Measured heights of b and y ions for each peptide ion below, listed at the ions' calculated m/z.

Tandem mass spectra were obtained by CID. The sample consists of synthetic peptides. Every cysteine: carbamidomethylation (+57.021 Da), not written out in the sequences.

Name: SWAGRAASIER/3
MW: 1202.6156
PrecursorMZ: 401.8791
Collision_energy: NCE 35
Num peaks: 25
175.12 1 y1
209.13 1 y3²⁺
252.64 1 y4²⁺
274.12 19 b2
279.64 1 b5²⁺
288.16 1 y5²⁺
304.16 1 y2
315.16 1 b6²⁺
323.68 1 y6²⁺
345.16 1 b3
350.68 1 b7²⁺
394.20 1 b8²⁺
417.25 1 y3
430.24 6 y8²⁺
450.74 1 b9²⁺
465.76 100 y9²⁺
504.28 1 y4
515.26 1 b10²⁺
558.80 2 y10²⁺
575.31 1 y5
629.32 1 b6
646.35 1 y6
700.35 1 b7
787.38 1 b8
900.47 1 b9

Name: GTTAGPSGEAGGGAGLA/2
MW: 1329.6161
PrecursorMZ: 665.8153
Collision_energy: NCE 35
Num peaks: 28
203.14 4 y2
260.12 10 b3
260.16 10 y3
331.16 25 b4
331.20 25 y4
388.18 12 b5
388.22 12 y5
445.24 14 y6
485.24 6 b6
502.26 65 y7
572.27 25 b7
573.30 56 y8
629.29 20 b8
702.34 10 y9
758.33 47 b9
759.36 46 y10
829.37 61 b10
846.40 4 y11
886.39 18 b11
943.41 31 b12
943.45 31 y12
1000.43 100 b13
1000.47 100 y13
1071.47 48 b14
1071.51 48 y14
1128.49 85 b15
1172.55 1 y15
1241.58 1 b16

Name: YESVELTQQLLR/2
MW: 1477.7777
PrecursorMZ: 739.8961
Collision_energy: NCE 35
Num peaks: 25
288.20 29 y2
293.11 29 b2
380.15 13 b3
401.29 22 y3
436.27 1 y7²⁺
479.21 6 b4
500.79 3 y8²⁺
529.35 45 y4
550.33 1 y9²⁺
593.84 9 y10²⁺
608.26 12 b5
657.40 53 y5
658.36 17 y11²⁺
721.34 29 b6
758.45 100 y6
822.39 8 b7
871.54 72 y7
950.45 14 b8
1000.58 91 y8
1078.51 12 b9
1099.65 18 y9
1186.68 61 y10
1191.59 28 b10
1304.67 23 b11
1315.72 1 y11

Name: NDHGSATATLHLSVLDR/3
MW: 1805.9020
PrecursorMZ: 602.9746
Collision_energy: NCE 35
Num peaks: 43
175.12 6 y1
184.07 1 b3²⁺
202.12 1 y3²⁺
230.08 2 b2
256.10 1 b5²⁺
290.15 3 y2
291.62 1 b6²⁺
295.17 1 y5²⁺
342.14 1 b7²⁺
367.14 9 b3
403.23 11 y3
420.24 44 y7²⁺
424.16 4 b4
428.18 7 b9²⁺
476.78 8 y8²⁺
502.30 14 y4
511.19 2 b5
553.25 67 b11²⁺
562.82 8 y10²⁺
582.23 13 b6
589.33 80 y5
609.80 5 b12²⁺
613.35 6 y11²⁺
648.87 5 y12²⁺
653.31 7 b13²⁺
683.27 30 b7
692.38 12 y13²⁺
702.41 67 y6
720.89 100 y14²⁺
754.31 7 b8
759.39 1 b15²⁺
789.42 24 y15²⁺
816.90 29 b16²⁺
839.47 37 y7
855.36 7 b9
952.56 5 y8
968.44 17 b10
1053.61 2 y9
1105.50 2 b11
1124.64 1 y10
1225.69 1 y11
1404.69 1 b14
1440.78 1 y14

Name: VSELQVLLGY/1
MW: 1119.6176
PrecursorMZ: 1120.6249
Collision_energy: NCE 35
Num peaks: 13
352.19 1 y3
429.23 3 b4
465.27 1 y4
557.29 7 b5
564.34 1 y5
656.36 12 b6
692.40 2 y6
769.45 38 b7
805.48 2 y7
882.53 100 b8
934.52 1 y8
939.55 72 b9
1021.56 1 y9